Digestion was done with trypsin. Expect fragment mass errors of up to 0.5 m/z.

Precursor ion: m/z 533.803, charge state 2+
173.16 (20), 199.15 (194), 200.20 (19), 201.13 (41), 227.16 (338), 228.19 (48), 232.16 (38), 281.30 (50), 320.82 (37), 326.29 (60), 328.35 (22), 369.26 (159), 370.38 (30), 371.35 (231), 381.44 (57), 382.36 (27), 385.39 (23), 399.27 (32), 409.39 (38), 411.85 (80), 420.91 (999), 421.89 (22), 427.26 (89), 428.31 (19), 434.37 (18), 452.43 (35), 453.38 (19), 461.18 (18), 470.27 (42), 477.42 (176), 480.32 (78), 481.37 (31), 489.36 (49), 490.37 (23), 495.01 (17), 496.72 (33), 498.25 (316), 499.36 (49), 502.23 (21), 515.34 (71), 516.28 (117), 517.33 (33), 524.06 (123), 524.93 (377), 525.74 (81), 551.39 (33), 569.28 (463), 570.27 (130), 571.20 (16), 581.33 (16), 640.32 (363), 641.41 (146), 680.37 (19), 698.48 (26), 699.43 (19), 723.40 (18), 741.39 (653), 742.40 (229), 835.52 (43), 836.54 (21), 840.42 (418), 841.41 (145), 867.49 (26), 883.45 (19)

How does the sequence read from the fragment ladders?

At charge 2+, a precursor m/z of 533.803 gives a neutral mass of 1065.591 Da.

Series: y; read from: C-terminus; start: water plus a proton (19.018):
y2 232.16: +213.14 = maybe G + R, or N + V; order not shown
y3 369.26: +137.10 = H
y4 498.25: +128.99 = E
y5 569.28: +71.03 = A
y6 640.32: +71.04 = A
y7 741.39: +101.07 = T
y8 840.42: +99.03 = V
Gap between the last y ion and the whole peptide (MH+): 226.18 = maybe E + P, or L/I + L/I; order not shown

The b series is read from the N-terminus and starts from a proton (1.007):
b2 227.16: +226.15 = maybe E + P, or L/I + L/I; order not shown
b3 326.29: +99.13 = V
b4 427.26: +100.97 = T
b 698.48: +271.22 = maybe D + R; order not shown
b 835.52: +137.04 = H
Going from the last b ion to the whole peptide (MH+ minus water): 213.07 = maybe G + R, or N + V; order not shown

The steps fix [226.15]VTAAEH[213.14], where a mass stands for residues that they leave open.

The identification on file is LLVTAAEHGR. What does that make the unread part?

LL weighs 226.168, for the gap of 226.15.
GR weighs 213.123, for the gap of 213.14.
The whole peptide comes to 1065.593 Da, against 1065.591 measured.

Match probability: 99%
Labelled peaks:
ion	m/z
y2	232.16
y3	369.26
y4	498.25
y5	569.28
y6	640.32
y6^2	320.82
y7	741.39
y7^2	371.35
y8	840.42
y8^2	420.91
y9^2	477.42
b2	227.16
b3	326.29
b4	427.26
b7	698.48
b8	835.52
y7-H2O	723.40
y8-H2O^2	411.85
b6-H2O	551.39
b7-H2O	680.37
a2	199.15
a4	399.27
p-H2O^2	524.93
y3+i	370.38
b4+i	428.31
y4+i	499.36
y5+i	570.27
y6+i	641.41
y7+i	742.40
b8+i	836.54
y8+i	841.41